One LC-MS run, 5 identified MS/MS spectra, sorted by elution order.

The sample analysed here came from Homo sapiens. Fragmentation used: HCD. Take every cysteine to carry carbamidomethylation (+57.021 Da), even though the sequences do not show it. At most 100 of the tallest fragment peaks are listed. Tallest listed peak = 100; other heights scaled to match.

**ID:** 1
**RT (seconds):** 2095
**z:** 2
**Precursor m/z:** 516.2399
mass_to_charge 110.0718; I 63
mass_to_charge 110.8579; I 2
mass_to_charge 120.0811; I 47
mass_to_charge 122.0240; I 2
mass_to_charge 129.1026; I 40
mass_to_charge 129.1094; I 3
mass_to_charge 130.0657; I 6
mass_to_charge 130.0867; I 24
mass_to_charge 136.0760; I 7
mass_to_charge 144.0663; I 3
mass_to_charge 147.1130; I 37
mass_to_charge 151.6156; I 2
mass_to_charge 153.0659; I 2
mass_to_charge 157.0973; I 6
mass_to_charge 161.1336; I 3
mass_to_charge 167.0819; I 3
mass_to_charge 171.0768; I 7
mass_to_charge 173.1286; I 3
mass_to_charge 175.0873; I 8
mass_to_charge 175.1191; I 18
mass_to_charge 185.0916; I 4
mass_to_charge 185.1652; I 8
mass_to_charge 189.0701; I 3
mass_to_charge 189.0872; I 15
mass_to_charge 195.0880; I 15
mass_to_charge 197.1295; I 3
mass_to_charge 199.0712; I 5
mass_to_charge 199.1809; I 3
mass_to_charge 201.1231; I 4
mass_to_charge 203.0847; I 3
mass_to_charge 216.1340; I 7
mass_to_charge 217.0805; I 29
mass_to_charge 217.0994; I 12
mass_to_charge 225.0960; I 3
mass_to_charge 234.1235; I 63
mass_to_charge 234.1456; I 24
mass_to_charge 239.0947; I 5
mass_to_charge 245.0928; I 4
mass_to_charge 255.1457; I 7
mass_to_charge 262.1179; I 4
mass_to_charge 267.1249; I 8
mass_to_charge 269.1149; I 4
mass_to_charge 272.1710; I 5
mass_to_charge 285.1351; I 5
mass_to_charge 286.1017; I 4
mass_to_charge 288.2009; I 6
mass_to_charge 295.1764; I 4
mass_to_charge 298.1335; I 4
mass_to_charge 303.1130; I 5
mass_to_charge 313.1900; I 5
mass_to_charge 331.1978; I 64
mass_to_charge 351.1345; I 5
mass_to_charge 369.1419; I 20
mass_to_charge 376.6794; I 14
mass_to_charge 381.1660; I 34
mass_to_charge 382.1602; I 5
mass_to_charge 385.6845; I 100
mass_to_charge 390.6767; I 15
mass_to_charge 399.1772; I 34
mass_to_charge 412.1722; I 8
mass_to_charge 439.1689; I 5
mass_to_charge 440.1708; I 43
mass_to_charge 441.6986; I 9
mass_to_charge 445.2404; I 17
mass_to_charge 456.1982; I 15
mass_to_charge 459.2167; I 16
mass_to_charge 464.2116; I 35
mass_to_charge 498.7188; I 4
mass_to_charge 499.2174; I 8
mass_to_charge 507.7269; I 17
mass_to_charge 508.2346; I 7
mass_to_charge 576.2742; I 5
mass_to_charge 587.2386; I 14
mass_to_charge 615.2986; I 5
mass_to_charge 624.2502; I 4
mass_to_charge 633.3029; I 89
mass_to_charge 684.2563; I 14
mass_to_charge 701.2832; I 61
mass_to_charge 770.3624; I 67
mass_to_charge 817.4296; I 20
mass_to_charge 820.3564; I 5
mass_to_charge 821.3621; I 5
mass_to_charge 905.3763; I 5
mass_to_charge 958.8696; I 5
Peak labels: y1 +K 147.1130 | y2 +S 234.1456 | y3 +P 331.1978 | y4 +N 445.2404 | y6 +GM 633.3029 | y7 +H 770.3624 | y7^2+ 385.6845 | y8^2+ +F 459.2167 | b2 +NF 262.1179 | b3 +H 399.1772 | b4 +G 456.1982 | b5 +M 587.2386 | b6 +N 701.2832 | y1-18 129.1026 | y1-17 130.0867 | y2-18 216.1340 | y3-18 313.1900 | y7-18^2+ 376.6794 | b2-17 245.0928 | b3-18 381.1660 | b4-17 439.1689 | b6-17 684.2563 | a2 234.1235 | p-17^2+ 507.7269 | PS-28 internal 157.0973 | PS-18 internal 167.0819 | PS internal 185.0916 | GM internal 189.0701 | HG internal 195.0880 | FH internal 285.1351 | GMN internal 303.1130 | HGMN internal 440.1708 | immonium H 110.0718 | immonium F 120.0811
Candidate sequences:
1) NFHGMNPSK, near certain, 99%
Mass error: -0.2 ppm; Share of listed intensity explained: 72%; Source protein: Myeloid cell surface antigen CD33 (CD33, P20138); Protein's organism: Homo sapiens

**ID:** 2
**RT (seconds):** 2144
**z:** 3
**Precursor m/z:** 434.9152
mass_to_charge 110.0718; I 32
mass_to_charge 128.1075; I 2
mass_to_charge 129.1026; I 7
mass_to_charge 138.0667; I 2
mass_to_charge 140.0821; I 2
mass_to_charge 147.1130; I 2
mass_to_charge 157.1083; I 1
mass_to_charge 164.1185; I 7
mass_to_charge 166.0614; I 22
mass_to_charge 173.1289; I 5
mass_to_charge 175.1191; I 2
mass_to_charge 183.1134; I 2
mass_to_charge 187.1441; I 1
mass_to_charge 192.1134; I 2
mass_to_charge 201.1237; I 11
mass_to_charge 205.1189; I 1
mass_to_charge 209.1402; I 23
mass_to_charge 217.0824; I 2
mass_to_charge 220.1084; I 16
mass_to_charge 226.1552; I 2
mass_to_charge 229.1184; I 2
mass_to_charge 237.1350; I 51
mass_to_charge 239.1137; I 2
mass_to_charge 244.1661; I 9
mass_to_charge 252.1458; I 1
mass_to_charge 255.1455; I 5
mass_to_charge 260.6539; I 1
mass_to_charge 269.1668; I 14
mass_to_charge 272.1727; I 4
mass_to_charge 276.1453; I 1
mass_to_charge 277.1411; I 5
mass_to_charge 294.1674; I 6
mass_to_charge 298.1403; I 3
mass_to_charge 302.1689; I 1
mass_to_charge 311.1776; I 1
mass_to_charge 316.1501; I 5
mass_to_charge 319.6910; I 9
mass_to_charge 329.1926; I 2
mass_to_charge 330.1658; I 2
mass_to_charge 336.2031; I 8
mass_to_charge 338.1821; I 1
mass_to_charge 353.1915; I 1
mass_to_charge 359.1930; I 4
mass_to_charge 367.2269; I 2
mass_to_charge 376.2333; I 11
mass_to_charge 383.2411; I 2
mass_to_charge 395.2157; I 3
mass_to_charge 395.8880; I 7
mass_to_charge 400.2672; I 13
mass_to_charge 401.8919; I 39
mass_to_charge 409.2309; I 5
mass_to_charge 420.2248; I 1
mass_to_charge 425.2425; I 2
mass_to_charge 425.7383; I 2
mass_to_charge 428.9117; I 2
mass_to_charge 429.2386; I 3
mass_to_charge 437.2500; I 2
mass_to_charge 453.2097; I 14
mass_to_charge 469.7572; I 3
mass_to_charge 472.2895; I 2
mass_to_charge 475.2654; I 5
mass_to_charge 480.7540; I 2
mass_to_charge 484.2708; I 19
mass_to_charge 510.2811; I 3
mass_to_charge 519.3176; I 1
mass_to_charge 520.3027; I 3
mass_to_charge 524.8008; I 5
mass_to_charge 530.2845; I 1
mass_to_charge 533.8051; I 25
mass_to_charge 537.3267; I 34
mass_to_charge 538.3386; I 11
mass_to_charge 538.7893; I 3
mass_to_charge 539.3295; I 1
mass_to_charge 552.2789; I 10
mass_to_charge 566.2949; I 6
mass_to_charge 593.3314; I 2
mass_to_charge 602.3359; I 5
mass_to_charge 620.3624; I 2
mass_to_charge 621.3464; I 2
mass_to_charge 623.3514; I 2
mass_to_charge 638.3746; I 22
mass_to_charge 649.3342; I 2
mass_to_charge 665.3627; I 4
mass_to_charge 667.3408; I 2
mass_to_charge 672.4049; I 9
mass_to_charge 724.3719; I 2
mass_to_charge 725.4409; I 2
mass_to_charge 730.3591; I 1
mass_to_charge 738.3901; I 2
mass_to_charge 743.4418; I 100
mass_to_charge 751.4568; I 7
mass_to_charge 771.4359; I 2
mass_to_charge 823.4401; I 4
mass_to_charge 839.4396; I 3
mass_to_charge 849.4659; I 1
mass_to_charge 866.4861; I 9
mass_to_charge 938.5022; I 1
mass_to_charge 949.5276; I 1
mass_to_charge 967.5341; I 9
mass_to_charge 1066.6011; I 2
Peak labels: y1 +K 147.1130 | y2 +P 244.1661 | y3 +R 400.2672 | y4 +H 537.3267 | y4^2+ 269.1668 | y5 +T 638.3746 | y5^2+ 319.6910 | y6 +L 751.4568 | y6^2+ 376.2333 | y7 +D 866.4861 | y8 +T 967.5341 | y8^2+ 484.2708 | y9 +V 1066.6011 | y9^2+ 533.8051 | y10^2+ +H 602.3359 | y10^3+ 401.8919 | b2 +VH 237.1350 | b3 +V 336.2031 | b4 +T 437.2500 | b5 +D 552.2789 | b6 +L 665.3627 | b9^2+ +THR 530.2845 | y1-18 129.1026 | y2-18 226.1552 | y3-17 383.2411 | y4-18 519.3176 | y4-17 520.3027 | y4-17^2+ 260.6539 | y5-18 620.3624 | y5-17 621.3464 | y5-17^2+ 311.1776 | y6-18^2+ 367.2269 | y7-17 849.4659 | y8-18 949.5276 | y8-18^2+ 475.2654 | y9-18^2+ 524.8008 | y10-18^2+ 593.3314 | a2 209.1402 | p-18^3+ 428.9117 | p-17^3+ 429.2386 | VT-28 internal 173.1289 | VT-18 internal 183.1134 | VT internal 201.1237 | TD internal 217.0824 | DL internal 229.1184 | TH internal 239.1137 | HR internal 294.1674 | VTD-18 internal 298.1403 | VTD internal 316.1501 | TDL internal 330.1658 | HVT internal 338.1821 | THR internal 395.2157 | HVTD internal 453.2097 | immonium H 110.0718
Candidate sequences:
1) VHVTDLTHRPK, near certain, 99%
Mass error: +2.6 ppm; Share of listed intensity explained: 64%; Source protein: Myeloid cell surface antigen CD33 (CD33, P20138); Protein's organism: Homo sapiens

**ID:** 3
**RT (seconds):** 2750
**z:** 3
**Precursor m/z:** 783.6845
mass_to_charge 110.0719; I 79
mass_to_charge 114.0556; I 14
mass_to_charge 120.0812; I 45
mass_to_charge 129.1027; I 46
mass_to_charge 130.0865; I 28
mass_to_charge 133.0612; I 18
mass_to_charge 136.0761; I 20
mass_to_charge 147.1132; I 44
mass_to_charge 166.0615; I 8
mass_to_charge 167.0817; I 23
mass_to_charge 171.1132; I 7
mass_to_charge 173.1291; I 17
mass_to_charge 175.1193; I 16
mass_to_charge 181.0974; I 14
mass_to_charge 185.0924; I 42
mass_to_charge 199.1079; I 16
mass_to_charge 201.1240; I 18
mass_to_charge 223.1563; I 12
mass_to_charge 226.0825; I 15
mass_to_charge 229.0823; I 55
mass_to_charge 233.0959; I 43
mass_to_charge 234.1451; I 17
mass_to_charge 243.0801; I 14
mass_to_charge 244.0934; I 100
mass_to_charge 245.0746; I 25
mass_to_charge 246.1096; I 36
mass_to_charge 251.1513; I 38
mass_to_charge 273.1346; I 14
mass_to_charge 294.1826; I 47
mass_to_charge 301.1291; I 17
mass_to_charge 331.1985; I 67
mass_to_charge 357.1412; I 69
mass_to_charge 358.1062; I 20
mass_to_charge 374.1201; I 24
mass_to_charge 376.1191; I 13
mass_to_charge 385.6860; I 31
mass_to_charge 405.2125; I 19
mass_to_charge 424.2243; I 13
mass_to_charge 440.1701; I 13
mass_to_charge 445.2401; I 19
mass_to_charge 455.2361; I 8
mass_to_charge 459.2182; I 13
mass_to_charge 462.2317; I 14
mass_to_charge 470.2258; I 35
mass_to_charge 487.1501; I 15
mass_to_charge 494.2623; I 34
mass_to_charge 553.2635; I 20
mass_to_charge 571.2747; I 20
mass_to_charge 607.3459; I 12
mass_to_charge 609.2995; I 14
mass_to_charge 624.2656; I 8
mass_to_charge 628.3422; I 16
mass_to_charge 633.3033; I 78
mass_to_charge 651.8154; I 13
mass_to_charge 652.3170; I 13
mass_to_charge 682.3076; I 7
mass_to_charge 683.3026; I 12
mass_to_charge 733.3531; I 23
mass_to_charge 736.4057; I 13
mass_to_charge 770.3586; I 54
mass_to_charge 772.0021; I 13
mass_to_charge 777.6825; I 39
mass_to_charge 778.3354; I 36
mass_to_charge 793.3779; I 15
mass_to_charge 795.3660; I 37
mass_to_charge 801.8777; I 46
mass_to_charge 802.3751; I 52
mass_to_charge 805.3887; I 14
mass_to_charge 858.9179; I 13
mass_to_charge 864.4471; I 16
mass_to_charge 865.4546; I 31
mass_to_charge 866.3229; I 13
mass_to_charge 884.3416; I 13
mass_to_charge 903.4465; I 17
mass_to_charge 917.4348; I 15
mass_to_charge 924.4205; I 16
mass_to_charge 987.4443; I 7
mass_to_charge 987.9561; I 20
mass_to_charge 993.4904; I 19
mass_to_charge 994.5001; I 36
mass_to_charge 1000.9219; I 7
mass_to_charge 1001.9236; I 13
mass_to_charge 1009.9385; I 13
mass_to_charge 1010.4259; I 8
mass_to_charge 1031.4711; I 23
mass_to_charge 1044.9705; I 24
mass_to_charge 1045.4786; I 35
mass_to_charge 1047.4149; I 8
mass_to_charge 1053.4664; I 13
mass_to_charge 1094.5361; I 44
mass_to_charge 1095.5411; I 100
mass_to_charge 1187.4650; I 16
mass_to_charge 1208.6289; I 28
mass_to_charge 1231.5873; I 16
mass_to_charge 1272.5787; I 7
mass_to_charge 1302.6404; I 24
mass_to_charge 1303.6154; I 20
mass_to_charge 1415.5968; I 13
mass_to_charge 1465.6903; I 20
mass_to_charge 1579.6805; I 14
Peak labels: y1 +K 147.1132 | y2 +S 234.1451 | y3 +P 331.1985 | y4 +N 445.2401 | y6 +GM 633.3033 | y7 +H 770.3586 | y7^2+ 385.6860 | y8 +F 917.4348 | y8^2+ 459.2182 | y9 +N 1031.4711 | y11 +SL 1231.5873 | y12 +A 1302.6404 | y12^2+ 651.8154 | y13 +Y 1465.6903 | y13^2+ 733.3531 | y14^2+ +H 801.8777 | y17^2+ +EEL 987.4443 | y18^2+ +D 1044.9705 | b3 +EMD 376.1191 | b7 884.3416 | b8 +Y 1047.4149 | b13 1579.6805 | b17^2+ 1009.9385 | y1-18 129.1027 | y1-17 130.0865 | y14-17^2+ 793.3779 | b2-18 243.0801 | b3-18 358.1062 | b4-18 487.1501 | b7-18 866.3229 | b10-18 1187.4650 | b12-17 1415.5968 | b17-18^2+ 1000.9219 | a2 233.0959 | p-18^3+ 777.6825 | DEE internal 374.1201 | HGMN internal 440.1701 | SLNF internal 462.2317 | immonium H 110.0719 | immonium F 120.0812 | immonium Y 136.0761 | y12^2+ iso1 652.3170 | y14^2+ iso1 802.3751 | y18^2+ iso1 1045.4786
Candidate sequences:
1) EMDEELHYASLNFHGMNPSK, near certain, 99%
Mass error: +4.9 ppm; Share of listed intensity explained: 46%; Source protein: Myeloid cell surface antigen CD33 (CD33, P20138); Protein's organism: Homo sapiens

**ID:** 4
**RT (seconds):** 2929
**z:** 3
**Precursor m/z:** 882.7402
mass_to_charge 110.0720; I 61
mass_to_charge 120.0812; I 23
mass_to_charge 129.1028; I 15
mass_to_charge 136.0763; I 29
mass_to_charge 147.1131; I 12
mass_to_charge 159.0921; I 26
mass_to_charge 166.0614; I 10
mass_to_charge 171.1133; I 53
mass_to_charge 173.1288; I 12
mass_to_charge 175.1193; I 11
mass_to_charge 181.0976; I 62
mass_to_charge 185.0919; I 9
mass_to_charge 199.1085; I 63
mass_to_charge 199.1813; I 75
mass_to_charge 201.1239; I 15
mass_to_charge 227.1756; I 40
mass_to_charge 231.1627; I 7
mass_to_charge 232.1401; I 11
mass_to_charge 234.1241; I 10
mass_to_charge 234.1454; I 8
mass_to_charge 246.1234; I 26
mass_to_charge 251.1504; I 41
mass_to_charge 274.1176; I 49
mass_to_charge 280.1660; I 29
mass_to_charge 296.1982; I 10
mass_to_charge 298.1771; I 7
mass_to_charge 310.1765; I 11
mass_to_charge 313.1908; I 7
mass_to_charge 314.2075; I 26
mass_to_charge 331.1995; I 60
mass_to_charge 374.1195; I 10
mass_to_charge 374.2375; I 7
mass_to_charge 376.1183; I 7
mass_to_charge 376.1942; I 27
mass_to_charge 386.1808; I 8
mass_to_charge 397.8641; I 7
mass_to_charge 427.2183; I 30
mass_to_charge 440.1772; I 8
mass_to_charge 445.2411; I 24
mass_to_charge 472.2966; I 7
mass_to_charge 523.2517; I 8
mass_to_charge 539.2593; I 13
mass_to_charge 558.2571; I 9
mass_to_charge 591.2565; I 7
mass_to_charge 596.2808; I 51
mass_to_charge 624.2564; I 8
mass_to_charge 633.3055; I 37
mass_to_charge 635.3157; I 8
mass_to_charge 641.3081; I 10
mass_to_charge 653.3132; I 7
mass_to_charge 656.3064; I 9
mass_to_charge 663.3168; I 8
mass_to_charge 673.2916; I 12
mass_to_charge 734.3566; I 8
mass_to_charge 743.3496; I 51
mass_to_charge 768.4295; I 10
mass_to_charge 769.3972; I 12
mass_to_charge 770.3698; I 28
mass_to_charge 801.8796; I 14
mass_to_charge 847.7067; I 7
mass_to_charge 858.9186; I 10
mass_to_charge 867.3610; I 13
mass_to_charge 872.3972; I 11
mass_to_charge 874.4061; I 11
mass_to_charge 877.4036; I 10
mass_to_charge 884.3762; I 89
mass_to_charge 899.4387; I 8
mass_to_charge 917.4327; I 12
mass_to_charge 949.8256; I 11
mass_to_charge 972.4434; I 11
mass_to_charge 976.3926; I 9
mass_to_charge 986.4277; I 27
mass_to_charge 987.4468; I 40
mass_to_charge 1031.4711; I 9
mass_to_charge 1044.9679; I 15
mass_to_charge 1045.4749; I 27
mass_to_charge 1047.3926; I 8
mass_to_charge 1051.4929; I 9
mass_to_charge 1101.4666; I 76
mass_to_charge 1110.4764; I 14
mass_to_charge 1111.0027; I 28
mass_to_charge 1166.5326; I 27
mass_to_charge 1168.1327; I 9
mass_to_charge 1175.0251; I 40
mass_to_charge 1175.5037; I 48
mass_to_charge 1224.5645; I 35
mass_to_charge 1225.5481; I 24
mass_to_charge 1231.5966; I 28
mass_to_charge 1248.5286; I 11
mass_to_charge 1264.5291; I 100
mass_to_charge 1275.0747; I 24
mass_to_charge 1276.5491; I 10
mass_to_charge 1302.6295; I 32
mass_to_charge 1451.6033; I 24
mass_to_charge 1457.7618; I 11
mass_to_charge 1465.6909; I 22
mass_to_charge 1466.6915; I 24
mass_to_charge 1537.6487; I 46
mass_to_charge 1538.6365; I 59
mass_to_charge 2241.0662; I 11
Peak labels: y1 +K 147.1131 | y2 +S 234.1454 | y3 +P 331.1995 | y4 +N 445.2411 | y6 +GM 633.3055 | y7 +H 770.3698 | y8 +F 917.4327 | y9 +N 1031.4711 | y11 +SL 1231.5966 | y12 +A 1302.6295 | y13 +Y 1465.6909 | y14^2+ +H 801.8796 | y17^2+ +EEL 987.4468 | y18^2+ +D 1044.9679 | y19^2+ +M 1110.4764 | y20^2+ +E 1175.0251 | y21^2+ +V 1224.5645 | y22^2+ +T 1275.0747 | b2 +PT 199.1085 | b3 +V 298.1771 | b4 +E 427.2183 | b5 +M 558.2571 | b6 +D 673.2916 | b10^2+ 591.2565 | b19^2+ 1101.4666 | y1-18 129.1028 | y3-18 313.1908 | b2-18 181.0976 | b3-18 280.1660 | a2 171.1133 | TV-28 internal 173.1288 | PS internal 185.0919 | TV internal 201.1239 | LH internal 251.1504 | DEE internal 374.1195 | EMD internal 376.1183 | immonium H 110.0720 | immonium F 120.0812 | immonium Y 136.0763 | y18^2+ iso1 1045.4749 | y13 iso1 1466.6915
Candidate sequences:
1) PTVEMDEELHYASLNFHGMNPSK, near certain, 99%
Mass error: +3.7 ppm; Share of listed intensity explained: 47%; Source protein: Myeloid cell surface antigen CD33 (CD33, P20138); Protein's organism: Homo sapiens

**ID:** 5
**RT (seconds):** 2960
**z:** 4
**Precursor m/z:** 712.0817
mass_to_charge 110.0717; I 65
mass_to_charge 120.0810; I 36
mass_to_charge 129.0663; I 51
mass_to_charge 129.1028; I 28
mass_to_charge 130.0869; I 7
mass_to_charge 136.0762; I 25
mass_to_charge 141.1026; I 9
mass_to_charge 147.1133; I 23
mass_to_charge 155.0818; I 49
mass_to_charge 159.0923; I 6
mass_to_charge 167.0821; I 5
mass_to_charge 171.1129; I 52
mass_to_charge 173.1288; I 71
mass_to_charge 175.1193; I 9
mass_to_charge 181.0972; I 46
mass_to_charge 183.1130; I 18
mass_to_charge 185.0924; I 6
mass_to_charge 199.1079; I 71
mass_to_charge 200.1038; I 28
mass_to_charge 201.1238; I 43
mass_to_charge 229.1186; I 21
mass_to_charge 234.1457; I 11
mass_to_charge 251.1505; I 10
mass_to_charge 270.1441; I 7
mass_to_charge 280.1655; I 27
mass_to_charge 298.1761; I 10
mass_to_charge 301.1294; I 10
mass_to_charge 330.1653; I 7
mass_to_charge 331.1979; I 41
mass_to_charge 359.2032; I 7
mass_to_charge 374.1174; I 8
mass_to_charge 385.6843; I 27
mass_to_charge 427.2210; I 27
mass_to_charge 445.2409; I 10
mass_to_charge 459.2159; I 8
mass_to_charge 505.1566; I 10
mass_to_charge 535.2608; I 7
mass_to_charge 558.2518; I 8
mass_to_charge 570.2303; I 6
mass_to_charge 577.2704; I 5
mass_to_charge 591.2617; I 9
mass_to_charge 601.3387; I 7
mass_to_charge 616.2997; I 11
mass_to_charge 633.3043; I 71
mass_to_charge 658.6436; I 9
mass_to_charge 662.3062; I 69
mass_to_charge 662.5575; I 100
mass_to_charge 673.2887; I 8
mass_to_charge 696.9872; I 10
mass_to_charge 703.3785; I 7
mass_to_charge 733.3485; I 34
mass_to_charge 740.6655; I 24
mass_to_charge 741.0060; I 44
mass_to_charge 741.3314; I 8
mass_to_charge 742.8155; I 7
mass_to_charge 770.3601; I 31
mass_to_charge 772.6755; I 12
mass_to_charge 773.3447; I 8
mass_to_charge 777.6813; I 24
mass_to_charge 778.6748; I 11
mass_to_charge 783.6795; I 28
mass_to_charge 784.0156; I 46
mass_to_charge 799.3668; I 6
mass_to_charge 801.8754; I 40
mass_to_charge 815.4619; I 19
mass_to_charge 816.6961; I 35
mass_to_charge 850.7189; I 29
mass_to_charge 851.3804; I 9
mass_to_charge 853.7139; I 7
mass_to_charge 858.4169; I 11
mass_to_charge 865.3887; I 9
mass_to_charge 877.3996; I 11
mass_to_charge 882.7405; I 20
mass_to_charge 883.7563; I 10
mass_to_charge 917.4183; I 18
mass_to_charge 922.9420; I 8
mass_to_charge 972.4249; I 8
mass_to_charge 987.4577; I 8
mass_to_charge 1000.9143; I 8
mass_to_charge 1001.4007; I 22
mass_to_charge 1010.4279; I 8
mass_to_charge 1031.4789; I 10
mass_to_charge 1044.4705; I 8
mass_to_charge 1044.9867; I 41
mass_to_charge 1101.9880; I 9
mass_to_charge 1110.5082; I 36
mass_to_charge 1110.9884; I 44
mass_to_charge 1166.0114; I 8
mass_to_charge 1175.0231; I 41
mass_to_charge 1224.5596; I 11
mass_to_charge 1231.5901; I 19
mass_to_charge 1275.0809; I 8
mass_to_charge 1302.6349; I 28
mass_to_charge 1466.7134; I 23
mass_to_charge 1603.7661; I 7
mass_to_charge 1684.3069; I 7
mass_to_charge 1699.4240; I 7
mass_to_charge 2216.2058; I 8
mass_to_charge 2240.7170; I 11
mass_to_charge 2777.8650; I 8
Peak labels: y1 +K 147.1133 | y2 +S 234.1457 | y3 +P 331.1979 | y4 +N 445.2409 | y6 +GM 633.3043 | y7 +H 770.3601 | y7^2+ 385.6843 | y8 +F 917.4183 | y8^2+ 459.2159 | y9 +N 1031.4789 | y11 +SL 1231.5901 | y11^2+ 616.2997 | y12 +A 1302.6349 | y13^2+ +Y 733.3485 | y14^2+ +H 801.8754 | y15^2+ +L 858.4169 | y16^2+ +E 922.9420 | y17^2+ +E 987.4577 | y17^3+ 658.6436 | y18^2+ +D 1044.9867 | y18^3+ 696.9872 | y19^2+ +M 1110.5082 | y19^3+ 740.6655 | y20^2+ +E 1175.0231 | y20^3+ 783.6795 | y21^2+ +V 1224.5596 | y21^3+ 816.6961 | y22^2+ +T 1275.0809 | y23^3+ +P 882.7405 | y23^4+ 662.3062 | b2 +GA 129.0663 | b3 +A 200.1038 | b16^2+ 851.3804 | y1-18 129.1028 | y1-17 130.0869 | y19-17^2+ 1101.9880 | y20-18^2+ 1166.0114 | PS-18 internal 167.0821 | PT-28 internal 171.1129 | TV-28 internal 173.1288 | PT-18 internal 181.0972 | TV-18 internal 183.1130 | PS internal 185.0924 | PT internal 199.1079 | TV internal 201.1238 | VE internal 229.1186 | LH internal 251.1505 | APT internal 270.1441 | PTV-18 internal 280.1655 | PTV internal 298.1761 | HY internal 301.1294 | TVE internal 330.1653 | DEE internal 374.1174 | PTVE internal 427.2210 | EMDE internal 505.1566 | PTVEMD internal 673.2887 | immonium H 110.0717 | immonium F 120.0810 | immonium Y 136.0762 | y23^4+ iso1 662.5575 | y19^3+ iso1 741.0060 | y20^3+ iso1 784.0156
Candidate sequences:
1) GAAPTVEMDEELHYASLNFHGMNPSK, near certain, 99%
Mass error: +4.6 ppm; Share of listed intensity explained: 78%; Source protein: Myeloid cell surface antigen CD33 (CD33, P20138); Protein's organism: Homo sapiens